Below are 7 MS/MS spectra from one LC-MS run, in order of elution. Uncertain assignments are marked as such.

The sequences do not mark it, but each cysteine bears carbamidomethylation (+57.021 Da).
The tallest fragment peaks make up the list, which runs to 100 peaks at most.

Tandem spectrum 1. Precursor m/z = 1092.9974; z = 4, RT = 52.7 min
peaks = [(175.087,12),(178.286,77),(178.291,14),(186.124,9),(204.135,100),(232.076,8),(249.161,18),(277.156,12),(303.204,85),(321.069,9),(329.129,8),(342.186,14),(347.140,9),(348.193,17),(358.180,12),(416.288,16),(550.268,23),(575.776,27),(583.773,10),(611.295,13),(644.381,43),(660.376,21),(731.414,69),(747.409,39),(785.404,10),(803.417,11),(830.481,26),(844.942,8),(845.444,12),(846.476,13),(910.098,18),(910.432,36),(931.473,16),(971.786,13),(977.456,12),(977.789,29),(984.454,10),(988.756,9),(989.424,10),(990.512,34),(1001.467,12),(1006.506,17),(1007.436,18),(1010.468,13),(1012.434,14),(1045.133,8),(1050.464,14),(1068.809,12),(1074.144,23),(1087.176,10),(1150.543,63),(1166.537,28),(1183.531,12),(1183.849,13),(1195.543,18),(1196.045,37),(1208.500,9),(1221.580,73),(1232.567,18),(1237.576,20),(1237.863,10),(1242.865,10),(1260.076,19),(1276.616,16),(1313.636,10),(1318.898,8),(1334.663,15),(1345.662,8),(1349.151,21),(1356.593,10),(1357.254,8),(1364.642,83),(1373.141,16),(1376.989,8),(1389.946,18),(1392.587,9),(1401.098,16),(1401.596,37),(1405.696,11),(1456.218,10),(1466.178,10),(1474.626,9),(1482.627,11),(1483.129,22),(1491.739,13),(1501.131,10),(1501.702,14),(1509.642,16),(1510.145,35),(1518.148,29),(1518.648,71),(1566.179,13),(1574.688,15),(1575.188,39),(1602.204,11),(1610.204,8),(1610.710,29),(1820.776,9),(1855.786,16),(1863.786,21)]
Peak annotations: y2 204.135, y3 303.204, y11 1221.580, b26++ iso1 1518.648, y7 731.414, y10 1150.543, y6 644.381, b27++ iso1 1575.188, b24++ iso1 1401.596, b26-NH3++ iso1 1510.145, y9 990.512, b26++ 1518.148, b28++ iso1 1610.710, y10++ 575.776, y8 830.481, b25++ iso1 1483.129, internal-YAI 348.193, b26-NH3++ 1509.642, b24++ 1401.098, y4 416.288, b9 931.473, b27++ 1574.688, y12 1334.663, internal-PMI 342.186, y11++ 611.295, b27-NH3++ 1566.179, y13 1405.696, b8 803.417, b25++ 1482.627, b8-H2O 785.404, y2-H2O 186.124, b24-NH3++ 1392.587, internal-CVS 347.140, internal-CVS-H2O 329.129, b28++ 1610.204, y35+++ 1357.254
Possible peptides:
1. VSIDTSSLQYENDDLM(ox)RPDFNNDDYAIACCVSPMIVGK | 90%
Modified residues: oxidation on M16
Elemental formula: C184H286N48O67S4
Theoretical neutral mass: 4367.9331 Da
Error: +6.3 ppm
Explained intensity: 49%
Bonds covered: 15 of 37
Species: Escherichia coli
Observed mass: 4367.960 Da

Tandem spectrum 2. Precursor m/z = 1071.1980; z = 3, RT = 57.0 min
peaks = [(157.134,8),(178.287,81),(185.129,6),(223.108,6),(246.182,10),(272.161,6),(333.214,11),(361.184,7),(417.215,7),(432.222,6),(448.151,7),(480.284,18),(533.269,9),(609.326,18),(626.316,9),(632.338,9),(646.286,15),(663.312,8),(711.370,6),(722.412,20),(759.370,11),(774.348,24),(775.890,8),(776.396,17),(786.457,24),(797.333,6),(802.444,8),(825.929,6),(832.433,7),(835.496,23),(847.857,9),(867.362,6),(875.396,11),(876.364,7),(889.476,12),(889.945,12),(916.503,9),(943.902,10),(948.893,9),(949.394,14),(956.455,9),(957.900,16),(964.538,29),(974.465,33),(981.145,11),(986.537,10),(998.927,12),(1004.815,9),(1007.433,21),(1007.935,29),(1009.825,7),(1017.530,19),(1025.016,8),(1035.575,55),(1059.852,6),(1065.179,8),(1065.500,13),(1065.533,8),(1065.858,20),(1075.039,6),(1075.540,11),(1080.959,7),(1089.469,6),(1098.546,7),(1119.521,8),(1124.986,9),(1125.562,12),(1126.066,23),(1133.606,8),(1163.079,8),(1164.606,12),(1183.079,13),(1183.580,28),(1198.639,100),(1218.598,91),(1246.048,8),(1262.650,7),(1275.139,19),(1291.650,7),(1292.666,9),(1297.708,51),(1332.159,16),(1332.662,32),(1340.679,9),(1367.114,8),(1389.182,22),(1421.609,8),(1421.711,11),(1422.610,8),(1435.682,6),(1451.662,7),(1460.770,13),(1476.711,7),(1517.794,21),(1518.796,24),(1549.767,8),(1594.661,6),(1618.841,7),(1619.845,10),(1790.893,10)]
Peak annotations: y22++ 1218.598, y24++ iso1 1332.662, y21++ iso1 1183.580, y7 786.457, y20++ iso1 1126.066, y25++ 1389.182, y18++ 1017.530, y23++ 1275.139, b7 776.396, y24++ 1332.159, b6-NH3 646.286, y21++ 1183.079, y20++ 1125.562, y15++ 889.945, y19++ iso1 1075.540, b7-NH3 759.370, y2 246.182, y9 986.537, y10 1133.606, a2 157.134, b6 663.312, b4-H2O 417.215, y27+++ 1009.825, y11 1262.650, b3 272.161, b2 185.129, y19++ 1075.039
Possible peptides:
1. ALSYNNIADTDAALECVKEFAEPACVIVK | 99%
Modified residues: only the fixed ones
Elemental formula: C140H223N35O47S2
Theoretical neutral mass: 3210.5577 Da
Error: +4.5 ppm
Explained intensity: 30%
Bonds covered: 16 of 28
Species: Escherichia coli
Observed mass: 3210.572 Da

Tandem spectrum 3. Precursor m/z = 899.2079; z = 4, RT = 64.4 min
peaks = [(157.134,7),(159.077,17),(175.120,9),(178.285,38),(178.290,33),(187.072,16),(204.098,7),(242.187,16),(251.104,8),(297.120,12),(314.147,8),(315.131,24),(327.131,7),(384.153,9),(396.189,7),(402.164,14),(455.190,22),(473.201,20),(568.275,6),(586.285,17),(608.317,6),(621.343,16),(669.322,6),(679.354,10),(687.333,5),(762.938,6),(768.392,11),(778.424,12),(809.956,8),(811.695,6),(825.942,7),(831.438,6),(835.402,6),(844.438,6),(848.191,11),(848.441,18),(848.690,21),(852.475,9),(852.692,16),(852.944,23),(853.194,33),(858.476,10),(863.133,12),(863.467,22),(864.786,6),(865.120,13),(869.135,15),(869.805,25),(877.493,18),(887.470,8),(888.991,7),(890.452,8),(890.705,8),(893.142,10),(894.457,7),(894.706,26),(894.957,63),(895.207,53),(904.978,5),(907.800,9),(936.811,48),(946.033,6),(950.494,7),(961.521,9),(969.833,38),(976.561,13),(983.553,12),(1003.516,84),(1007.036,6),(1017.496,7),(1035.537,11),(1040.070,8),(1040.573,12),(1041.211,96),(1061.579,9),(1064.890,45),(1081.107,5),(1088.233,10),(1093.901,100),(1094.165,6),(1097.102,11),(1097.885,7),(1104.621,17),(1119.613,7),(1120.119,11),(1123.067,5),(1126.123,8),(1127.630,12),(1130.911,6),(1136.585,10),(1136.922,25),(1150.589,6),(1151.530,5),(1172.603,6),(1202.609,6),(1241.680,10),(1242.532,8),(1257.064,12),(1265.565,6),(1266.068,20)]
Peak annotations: y31+++ 1093.901, y29+++ 1041.211, y28+++ 1003.516, prec-NH3++++ 894.957, prec-NH3++++ iso1 895.207, y26+++ 936.811, y30+++ 1064.890, y27+++ 969.833, y32++++ iso2 853.194, prec-H2O++++ 894.706, y32+++ iso1 1136.922, b3 315.131, y32++++ iso1 852.944, b5-H2O 455.190, b5 473.201, y9 877.493, b6 586.285, y11 1104.621, a2 159.077, b2 187.072, y12++ 621.343, y32++++ 852.692, b4 402.164, y10 976.561, y24+++ iso1 865.120, b3-H2O 297.120, y8 778.424, b8-H2O 768.392, y32+++ 1136.585, y12 1241.680, y7 679.354, y1 175.120, y25+++ 907.800, b4-H2O 384.153, b31+++ 1097.885, y6 608.317, b7-H2O 669.322, y24+++ 864.786, b6-H2O 568.275, y15++ 762.938, b7 687.333
Possible peptides:
1. DAQSALTVSETTFGRDFNEALVHQVVVAYAAGAR | 99%
Modified residues: none
Elemental formula: C157H245N45O52
Theoretical neutral mass: 3592.7910 Da
Error: +3.2 ppm
Explained intensity: 62%
Bonds covered: 19 of 33
Species: Escherichia coli
Observed mass: 3592.802 Da

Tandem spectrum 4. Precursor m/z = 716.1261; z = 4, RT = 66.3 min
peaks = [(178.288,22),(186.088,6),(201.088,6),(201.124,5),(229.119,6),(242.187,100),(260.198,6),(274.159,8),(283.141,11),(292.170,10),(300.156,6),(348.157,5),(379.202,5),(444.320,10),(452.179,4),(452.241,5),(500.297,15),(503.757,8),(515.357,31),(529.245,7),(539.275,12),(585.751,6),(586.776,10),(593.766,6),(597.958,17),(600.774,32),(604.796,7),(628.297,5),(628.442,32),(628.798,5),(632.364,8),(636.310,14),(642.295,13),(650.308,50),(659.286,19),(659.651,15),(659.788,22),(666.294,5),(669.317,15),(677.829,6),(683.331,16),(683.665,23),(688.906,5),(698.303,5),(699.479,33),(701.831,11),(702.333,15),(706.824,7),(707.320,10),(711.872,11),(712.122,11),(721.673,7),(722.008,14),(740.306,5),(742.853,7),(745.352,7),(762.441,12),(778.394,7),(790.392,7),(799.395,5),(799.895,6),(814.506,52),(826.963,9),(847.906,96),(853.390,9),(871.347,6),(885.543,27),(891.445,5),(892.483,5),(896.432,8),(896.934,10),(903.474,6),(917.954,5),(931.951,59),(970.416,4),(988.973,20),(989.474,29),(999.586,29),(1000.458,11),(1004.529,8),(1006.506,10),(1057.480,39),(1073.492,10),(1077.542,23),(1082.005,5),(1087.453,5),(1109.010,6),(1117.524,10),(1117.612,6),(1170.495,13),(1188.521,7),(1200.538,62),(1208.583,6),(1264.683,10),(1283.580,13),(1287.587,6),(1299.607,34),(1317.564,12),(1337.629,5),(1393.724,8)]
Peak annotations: y2-H2O 242.187, b15++ 847.906, b17++ 931.951, y8 814.506, y7 699.479, y6 628.442, y5 515.357, y10 999.586, b18++ iso1 989.474, y9 885.543, b19+++ iso1 683.665, b18++ 988.973, b16+++ 597.958, b19+++ 683.331, b18+++ 659.651, y10++ 500.297, b20+++ iso1 722.008, internal-PAN 283.141, prec-NH3++++ 711.872, prec-NH3++++ iso1 712.122, b16++ iso1 896.934, b21++ 1117.524, y13-H2O 1264.683, b20-NH3++ 1073.492, y4 444.320, b16++ 896.432, b20+++ 721.673, b14++ 790.392, b21+++ 745.352, b21-NH3++ 1109.010, y2 260.198, internal-DAL 300.156, b20++ 1082.005
Possible peptides:
1. DKLGFGIYNVHMGFDPANADALAALLK | 90%
Modified residues: none
Elemental formula: C131H201N33O37S
Theoretical neutral mass: 2860.4582 Da
Error: +6.0 ppm
Explained intensity: 50%
Bonds covered: 11 of 26
Species: Escherichia coli
Observed mass: 2860.475 Da

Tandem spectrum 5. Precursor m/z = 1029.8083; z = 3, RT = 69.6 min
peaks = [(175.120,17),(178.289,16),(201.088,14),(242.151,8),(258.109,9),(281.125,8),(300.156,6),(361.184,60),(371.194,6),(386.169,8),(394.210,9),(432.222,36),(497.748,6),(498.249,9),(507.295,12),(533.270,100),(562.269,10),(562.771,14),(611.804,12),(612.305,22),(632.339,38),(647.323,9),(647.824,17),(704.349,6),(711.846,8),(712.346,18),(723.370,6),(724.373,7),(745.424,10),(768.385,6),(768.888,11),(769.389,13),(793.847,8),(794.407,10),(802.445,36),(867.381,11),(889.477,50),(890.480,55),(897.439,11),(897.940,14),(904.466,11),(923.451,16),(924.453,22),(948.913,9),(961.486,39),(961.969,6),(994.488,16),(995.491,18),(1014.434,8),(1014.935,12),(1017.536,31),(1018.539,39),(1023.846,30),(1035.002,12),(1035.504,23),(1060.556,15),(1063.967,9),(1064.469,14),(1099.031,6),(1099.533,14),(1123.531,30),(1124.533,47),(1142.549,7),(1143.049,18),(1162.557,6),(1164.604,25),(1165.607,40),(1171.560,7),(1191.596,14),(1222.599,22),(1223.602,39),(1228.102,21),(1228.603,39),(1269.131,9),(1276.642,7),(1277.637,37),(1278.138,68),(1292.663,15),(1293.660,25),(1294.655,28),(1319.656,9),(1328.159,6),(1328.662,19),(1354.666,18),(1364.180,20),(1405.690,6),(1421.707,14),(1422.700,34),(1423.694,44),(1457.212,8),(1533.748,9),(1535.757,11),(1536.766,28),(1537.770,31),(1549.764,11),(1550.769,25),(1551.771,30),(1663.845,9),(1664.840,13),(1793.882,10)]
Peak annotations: y9 961.486, y12 1354.666, y10 1060.556, b18++ iso1 1064.469, y11 1191.596, b17++ iso1 1014.935, b15++ 867.381, y8 904.466, b16++ 948.913, b18++ 1063.967, b14++ 793.847, b17++ 1014.434, y6 704.349
Possible peptides:
1. GIM(ox)EGEYDHLPEQAFYMVGSIEEAVEK | 90%
Modified residues: oxidation on M3
Elemental formula: C136H203N31O47S2
Theoretical neutral mass: 3086.3889 Da
Error: +4.6 ppm
Explained intensity: 9%
Bonds covered: 7 of 26
Species: Escherichia coli
Observed mass: 3086.403 Da

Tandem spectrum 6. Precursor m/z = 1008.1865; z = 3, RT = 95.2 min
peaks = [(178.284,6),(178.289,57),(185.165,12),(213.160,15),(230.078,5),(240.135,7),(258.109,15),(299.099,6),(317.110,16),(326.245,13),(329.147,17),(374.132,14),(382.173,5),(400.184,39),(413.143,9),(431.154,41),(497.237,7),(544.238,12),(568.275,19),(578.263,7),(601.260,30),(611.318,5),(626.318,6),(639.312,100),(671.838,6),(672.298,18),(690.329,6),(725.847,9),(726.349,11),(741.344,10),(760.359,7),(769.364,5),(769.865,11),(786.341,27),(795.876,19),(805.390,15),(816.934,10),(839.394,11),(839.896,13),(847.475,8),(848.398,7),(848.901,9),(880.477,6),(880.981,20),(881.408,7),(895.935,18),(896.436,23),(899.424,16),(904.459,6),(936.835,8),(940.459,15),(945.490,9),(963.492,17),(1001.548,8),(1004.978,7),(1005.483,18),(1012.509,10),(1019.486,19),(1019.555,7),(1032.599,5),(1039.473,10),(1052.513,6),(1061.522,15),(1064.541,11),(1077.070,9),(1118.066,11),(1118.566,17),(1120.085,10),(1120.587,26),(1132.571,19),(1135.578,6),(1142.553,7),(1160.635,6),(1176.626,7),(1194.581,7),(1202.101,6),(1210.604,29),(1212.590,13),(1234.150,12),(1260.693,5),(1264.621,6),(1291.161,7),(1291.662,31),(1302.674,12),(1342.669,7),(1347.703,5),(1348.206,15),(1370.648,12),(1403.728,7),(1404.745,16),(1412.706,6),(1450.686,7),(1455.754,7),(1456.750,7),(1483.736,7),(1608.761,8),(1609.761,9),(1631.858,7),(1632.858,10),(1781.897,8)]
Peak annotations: -
Possible peptides: not identified
Observed mass: 3021.538 Da

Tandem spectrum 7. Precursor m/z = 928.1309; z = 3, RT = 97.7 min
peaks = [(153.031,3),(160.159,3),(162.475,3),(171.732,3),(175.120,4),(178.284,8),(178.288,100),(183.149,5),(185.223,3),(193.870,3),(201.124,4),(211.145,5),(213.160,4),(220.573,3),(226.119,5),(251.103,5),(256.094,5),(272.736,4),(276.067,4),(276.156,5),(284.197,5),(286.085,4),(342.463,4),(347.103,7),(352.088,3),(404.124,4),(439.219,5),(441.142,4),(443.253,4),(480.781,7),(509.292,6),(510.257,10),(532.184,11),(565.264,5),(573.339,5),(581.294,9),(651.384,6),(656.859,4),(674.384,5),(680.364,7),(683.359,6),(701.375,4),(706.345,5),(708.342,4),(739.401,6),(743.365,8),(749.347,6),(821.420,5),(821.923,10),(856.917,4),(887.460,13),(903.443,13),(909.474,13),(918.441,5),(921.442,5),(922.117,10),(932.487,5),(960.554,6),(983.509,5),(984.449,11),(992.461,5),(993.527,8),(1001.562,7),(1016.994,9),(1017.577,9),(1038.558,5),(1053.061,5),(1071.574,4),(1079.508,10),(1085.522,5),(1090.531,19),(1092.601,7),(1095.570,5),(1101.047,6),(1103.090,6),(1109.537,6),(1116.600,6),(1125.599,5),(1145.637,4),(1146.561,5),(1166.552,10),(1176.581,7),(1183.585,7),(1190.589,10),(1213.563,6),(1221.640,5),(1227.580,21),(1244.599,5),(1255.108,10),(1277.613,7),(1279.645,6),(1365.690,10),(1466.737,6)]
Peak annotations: -
Possible peptides: none found
Observed mass: 2781.371 Da

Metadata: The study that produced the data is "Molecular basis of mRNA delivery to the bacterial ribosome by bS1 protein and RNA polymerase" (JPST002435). Sample source (organism): Escherichia coli. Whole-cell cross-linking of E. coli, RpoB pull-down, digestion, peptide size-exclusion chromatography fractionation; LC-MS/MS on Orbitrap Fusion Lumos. The sample: fraction: peptide SEC fraction 6. The digesting enzyme was trypsin. Data were collected with HCD fragmentation on Orbitrap Fusion Lumos.